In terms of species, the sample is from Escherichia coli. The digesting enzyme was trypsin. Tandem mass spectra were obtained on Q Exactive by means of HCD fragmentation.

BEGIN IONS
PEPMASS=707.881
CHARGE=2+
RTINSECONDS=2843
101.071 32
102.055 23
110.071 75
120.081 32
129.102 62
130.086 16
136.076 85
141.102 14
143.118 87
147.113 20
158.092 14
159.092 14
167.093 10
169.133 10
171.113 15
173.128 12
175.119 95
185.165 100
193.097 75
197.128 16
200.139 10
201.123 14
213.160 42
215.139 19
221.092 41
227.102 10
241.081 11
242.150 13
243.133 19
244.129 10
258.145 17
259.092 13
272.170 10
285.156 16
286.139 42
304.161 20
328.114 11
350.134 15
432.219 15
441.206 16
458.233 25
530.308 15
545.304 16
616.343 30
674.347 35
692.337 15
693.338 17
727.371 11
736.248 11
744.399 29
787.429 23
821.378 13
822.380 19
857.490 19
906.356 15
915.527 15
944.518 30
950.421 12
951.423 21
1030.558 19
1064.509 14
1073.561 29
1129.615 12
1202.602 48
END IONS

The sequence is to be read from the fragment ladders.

In neutral form, the 2+ precursor at m/z 707.881 has a mass of 1413.747 Da.

Stepping through the y ions from the C-terminus, beginning from water plus a proton (19.018):
y1 175.119: +156.101 = R
y2 304.161: +129.042 = E
y3 432.219: +128.058 = Q
y4 545.304: +113.085 = L/I
y5 616.343: +71.039 = A
y6 744.399: +128.056 = Q
y7 857.490: +113.091 = L/I
y8 944.518: +87.028 = S
y9 1073.561: +129.043 = E
y10 1202.602: +129.041 = E
Taking the last y ion from MH+ leaves 212.15 = a mass that would fit L/I + V

From these steps alone: <212.15>EESLQALQER. I and L are not distinguished.

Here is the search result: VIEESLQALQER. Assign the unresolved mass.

The gap of 212.15 is VI, calculated 212.152.
Whole peptide: calculated 1413.746 Da, measured 1413.747.

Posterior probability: 0.99
Interpreted peaks: {"immonium Q": 101.071, "immonium E": 102.055, "y1-NH3": 158.092, "y1": 175.119, "a2": 185.165, "b2": 213.160, "y2": 304.161, "y3": 432.219, "y4": 545.304, "y5": 616.343, "y6-NH3": 727.371, "y6": 744.399, "y7": 857.490, "y8": 944.518, "y9": 1073.561, "y10": 1202.602}